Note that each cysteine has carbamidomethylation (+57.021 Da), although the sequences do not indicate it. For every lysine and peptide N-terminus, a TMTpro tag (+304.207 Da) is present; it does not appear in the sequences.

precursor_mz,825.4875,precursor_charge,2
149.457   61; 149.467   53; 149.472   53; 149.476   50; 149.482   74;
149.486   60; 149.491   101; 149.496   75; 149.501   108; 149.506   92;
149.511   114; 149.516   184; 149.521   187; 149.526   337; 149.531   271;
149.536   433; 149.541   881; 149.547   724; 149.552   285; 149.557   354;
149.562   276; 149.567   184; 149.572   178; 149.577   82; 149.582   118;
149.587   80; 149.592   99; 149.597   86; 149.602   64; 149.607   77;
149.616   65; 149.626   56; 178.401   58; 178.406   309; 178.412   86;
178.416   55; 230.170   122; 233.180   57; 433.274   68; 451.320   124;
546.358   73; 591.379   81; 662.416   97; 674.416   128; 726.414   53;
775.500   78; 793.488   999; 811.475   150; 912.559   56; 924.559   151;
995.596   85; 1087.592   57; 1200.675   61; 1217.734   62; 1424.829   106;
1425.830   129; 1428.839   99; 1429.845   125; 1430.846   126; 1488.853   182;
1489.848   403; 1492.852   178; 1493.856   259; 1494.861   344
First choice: GAIQHLAGM[Oxidation]K
How sure: very likely
Modified residues: oxidation on M9
Molecular formula: C60[13C]14H126N16[15N]4O19S
Share of listed intensity explained: 21%
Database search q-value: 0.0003
Protein match: Electron transfer flavoprotein subunit alpha, mitochondrial (ETFA, P13804)
Residues: 282-291
Organism: Homo sapiens
Neutral mass: 1648.960 Da
Cleavage: one end was not made by the enzyme
Stretches of unproven order: G1-A2, G8-M9
Ions assigned:
m/z 433.274: b2
m/z 451.320: y1
m/z 546.358: b3
m/z 591.379: y3-CH4SO
m/z 662.416: y4-CH4SO
m/z 674.416: b4
m/z 726.414: y4
m/z 775.500: y5-CH4SO
m/z 793.488: p-CH4SO++
m/z 811.475: b5
m/z 912.559: y6-CH4SO
m/z 924.559: b6
m/z 995.596: b7
m/z 1087.592: y7-NH3
m/z 1200.675: y8-NH3

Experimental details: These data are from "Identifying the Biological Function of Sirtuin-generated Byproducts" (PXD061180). Derived from Homo sapiens. Sample conditions: strain: HCT116; material: cell lysate; extract: soluble fraction after 48-58 °C heat gradient; multiplexed treatments: water control, O-acetyl-ADP-ribose, ADP-ribose, nicotinamide, NAD, AMP (1 mM each). Proteins were cut into peptides with trypsin. The mass spectrometer used was Orbitrap Fusion Lumos, with HCD as the fragmentation method.